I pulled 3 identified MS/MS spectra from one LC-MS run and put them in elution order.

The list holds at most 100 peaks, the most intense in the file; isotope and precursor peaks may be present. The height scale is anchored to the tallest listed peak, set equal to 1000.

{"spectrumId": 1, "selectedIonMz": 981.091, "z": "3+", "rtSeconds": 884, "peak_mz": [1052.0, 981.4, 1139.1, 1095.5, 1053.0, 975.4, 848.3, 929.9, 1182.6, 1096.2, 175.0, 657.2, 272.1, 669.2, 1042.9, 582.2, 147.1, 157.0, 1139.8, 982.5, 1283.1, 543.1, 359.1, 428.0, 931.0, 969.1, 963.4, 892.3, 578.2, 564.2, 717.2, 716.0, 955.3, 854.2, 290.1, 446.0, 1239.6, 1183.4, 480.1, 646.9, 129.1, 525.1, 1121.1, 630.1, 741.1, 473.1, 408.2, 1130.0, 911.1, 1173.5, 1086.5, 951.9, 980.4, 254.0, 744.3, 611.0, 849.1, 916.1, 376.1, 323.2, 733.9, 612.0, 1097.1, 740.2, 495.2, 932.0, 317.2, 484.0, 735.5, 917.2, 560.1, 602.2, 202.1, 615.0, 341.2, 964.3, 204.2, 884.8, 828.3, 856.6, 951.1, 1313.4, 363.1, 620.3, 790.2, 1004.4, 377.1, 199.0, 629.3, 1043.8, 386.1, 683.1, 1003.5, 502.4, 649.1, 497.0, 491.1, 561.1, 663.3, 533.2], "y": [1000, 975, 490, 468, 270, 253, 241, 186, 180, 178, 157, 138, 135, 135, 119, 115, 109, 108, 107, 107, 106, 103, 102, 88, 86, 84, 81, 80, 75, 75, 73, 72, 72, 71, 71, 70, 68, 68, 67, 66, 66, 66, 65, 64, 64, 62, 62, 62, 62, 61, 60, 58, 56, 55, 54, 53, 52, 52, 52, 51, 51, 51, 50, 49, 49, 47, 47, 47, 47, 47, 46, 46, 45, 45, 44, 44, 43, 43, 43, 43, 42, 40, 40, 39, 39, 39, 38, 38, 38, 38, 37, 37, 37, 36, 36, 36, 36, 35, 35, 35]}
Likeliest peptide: SSN[Deamidated]SSNSSSPFYRPEPSSSTNASSSSSSK
How sure: 0.99
Formula: C117H181N35O54 | Organism: Drosophila melanogaster
Interpreted peaks:
147.1,y1
157.0,b2-H2O
175.0,b2
272.1,b3-H2O
290.1,b3
359.1,b4-H2O
408.2,y4
495.2,y5
564.2,y6-H2O
578.2,b6
582.2,y6
657.2,y14++
669.2,y7
740.2,y8
848.3,y17++
929.9,y18++
975.4,p-H2O+++
1003.5,y19++
1042.9,y20-H2O++
1052.0,y20++
1095.5,y21++
1139.1,y22++
1182.6,y23++
1239.6,y24++
1283.1,y25++

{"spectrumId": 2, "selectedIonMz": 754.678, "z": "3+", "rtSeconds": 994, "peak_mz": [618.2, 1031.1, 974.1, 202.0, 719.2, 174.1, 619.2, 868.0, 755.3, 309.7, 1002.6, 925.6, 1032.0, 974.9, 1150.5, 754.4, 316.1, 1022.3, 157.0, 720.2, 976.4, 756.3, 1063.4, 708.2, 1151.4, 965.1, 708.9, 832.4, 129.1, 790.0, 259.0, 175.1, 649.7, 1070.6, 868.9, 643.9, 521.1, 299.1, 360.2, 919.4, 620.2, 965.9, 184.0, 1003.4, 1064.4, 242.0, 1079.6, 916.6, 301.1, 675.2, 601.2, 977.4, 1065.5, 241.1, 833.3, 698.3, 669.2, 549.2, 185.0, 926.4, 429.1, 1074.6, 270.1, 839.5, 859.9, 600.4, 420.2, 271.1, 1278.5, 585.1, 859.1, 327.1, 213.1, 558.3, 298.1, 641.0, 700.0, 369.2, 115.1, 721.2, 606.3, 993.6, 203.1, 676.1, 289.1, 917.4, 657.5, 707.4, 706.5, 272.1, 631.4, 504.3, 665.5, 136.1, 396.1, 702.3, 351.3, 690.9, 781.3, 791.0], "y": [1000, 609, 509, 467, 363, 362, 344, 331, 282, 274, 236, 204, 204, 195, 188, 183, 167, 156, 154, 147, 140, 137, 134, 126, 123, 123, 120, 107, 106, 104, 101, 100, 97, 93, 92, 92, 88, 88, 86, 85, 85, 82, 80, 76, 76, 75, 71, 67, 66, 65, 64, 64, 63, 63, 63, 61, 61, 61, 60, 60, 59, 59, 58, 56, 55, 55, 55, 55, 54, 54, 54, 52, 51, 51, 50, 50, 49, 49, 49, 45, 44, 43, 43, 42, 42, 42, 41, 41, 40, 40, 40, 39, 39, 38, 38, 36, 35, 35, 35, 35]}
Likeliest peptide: NSGGPN[Deamidated]GVYHQSSGSLTPTMNR
How sure: 0.98
Formula: C92H144N30O35S | Organism: Drosophila melanogaster
Interpreted peaks:
136.1,imm. Y
157.0,y1-H2O
174.1,a2
184.0,b2-H2O
202.0,b2
241.1,b3-H2O
242.0,b3-NH3
259.0,b3
289.1,y2
298.1,b4-H2O
299.1,b4-NH3
309.7,y5++
316.1,b4
360.2,y6++
396.1,b5-NH3
420.2,y3
521.1,y4
585.1,b7
601.2,y5-NH3
618.2,y5
619.2,y5 isotope
643.9,b13++
649.7,y18+++
708.2,y13++
719.2,y6
720.2,y6 isotope
790.0,y14++
832.4,y7
833.3,y7 isotope
839.5,y15++
868.0,y16++
919.4,y8
925.6,y17++
965.1,y18-H2O++
974.1,y18++
976.4,y9
977.4,y9 isotope
1002.6,y19++
1031.1,y20++
1063.4,y10
1064.4,y10 isotope
1074.6,y21++
1150.5,y11
1151.4,y11 isotope
1278.5,y12

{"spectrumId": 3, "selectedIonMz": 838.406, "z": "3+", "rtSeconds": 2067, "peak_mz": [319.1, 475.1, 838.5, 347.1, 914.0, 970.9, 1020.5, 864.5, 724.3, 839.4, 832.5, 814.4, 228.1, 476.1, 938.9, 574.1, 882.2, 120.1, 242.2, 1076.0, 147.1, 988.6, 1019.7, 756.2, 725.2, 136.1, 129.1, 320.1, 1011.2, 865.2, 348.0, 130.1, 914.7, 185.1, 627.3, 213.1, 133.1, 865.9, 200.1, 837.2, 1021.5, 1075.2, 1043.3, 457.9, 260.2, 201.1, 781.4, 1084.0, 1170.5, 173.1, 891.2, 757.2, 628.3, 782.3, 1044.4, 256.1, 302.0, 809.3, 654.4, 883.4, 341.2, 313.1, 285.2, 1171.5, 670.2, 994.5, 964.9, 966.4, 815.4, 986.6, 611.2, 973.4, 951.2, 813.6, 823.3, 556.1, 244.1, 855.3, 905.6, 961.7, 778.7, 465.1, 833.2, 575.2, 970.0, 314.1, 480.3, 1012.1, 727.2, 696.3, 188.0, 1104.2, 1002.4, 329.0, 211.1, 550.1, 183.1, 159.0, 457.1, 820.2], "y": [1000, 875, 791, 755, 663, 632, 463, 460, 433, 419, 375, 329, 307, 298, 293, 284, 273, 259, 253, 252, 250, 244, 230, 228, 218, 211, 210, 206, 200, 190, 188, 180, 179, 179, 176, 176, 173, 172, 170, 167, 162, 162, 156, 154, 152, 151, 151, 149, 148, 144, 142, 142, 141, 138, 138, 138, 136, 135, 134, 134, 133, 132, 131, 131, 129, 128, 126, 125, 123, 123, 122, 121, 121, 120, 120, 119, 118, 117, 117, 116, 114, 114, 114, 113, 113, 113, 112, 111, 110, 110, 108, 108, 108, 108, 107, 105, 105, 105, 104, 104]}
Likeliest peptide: C[Carbamidomethyl]WQVIVTN[Deamidated]GM[Oxidation]HGFELPFGYLK
How sure: 0.95
Formula: C117H169N27O31S2 | Organism: Drosophila melanogaster
Interpreted peaks:
120.1,imm. F
136.1,imm. Y
147.1,y1
159.0,imm. W
242.2,y2-H2O
260.2,y2
319.1,a2
329.0,b2-H2O
347.1,b2
457.1,b3-H2O
475.1,b3
476.1,b3 isotope
480.3,y4
574.1,b4
575.2,b4 isotope
627.3,y5
654.4,y11++
670.2,b5-NH3
724.3,y6
725.2,y6 isotope
814.4,y14++
832.5,p-H2O+++
864.5,y15++
914.0,y16++
966.4,y8
970.9,y17++
1002.4,b8
1020.5,y18++
1084.0,y19++
1170.5,y10
1171.5,y10 isotope

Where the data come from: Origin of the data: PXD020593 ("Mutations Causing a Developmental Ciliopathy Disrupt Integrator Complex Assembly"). Species in the dataset: Drosophila melanogaster and Homo sapiens. Conditions of this sample: strain: S2. Protease: trypsin. Spectra were acquired on Orbitrap Fusion. Fragment masses are of low resolution, good to about 0.5 m/z.